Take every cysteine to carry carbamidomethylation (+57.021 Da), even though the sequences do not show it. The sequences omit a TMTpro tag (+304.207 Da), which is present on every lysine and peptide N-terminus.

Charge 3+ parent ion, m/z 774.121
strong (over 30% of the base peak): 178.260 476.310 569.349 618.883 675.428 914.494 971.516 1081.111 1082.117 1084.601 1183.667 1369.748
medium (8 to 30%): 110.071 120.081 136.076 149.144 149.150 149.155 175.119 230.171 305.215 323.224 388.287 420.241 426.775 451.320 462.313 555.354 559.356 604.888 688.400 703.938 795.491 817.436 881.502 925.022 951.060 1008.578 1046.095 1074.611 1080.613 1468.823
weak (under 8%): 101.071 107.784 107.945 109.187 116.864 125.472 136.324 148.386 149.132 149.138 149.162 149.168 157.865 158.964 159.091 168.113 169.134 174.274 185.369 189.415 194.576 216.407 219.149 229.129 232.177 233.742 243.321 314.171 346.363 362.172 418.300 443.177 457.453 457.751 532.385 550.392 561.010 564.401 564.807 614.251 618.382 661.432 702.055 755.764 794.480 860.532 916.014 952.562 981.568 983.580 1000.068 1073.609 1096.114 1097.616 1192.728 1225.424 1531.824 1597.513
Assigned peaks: y1+ 175.119; y5+ 559.356; y6+ 688.400; y7+ 817.436; y8+ 914.494; y8++ 457.751; y9+ 971.516; y10+ 1084.601; y11+ 1183.667; y12+ 1369.748; y13+ 1468.823; y14++ 951.060; b1+ 420.241; b2++ 426.775; b3++ 476.310; b4++ 569.349; b5++ 618.883; b6++ 675.428; b7++ 703.938; b10++ 881.502; b11++ 925.022; b12++ 981.568; y2-NH3+ 229.129; b11-H2O++ 916.014; int. PEES 443.177; imm(W) 159.091; intact tag 305.215
Candidate peptides:
* DKVWVLGPEESILAR - 99%
Modifications: only the fixed ones; Formula: C94[13C]14H176N22[15N]4O29; Matched intensity: 53%; Source protein: Butyrophilin-like protein 9 (Btnl9, Q8BJE2); Protein's organism: Mus musculus; Measured neutral mass: 2319.341 Da; Termini: one end was not made by the enzyme

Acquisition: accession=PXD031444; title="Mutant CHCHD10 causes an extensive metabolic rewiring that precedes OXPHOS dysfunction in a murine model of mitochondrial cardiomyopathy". This sample is of Mus musculus origin. Sample details: material: heart. Digestion protease: trypsin. Instrument: Orbitrap Fusion Lumos, HCD.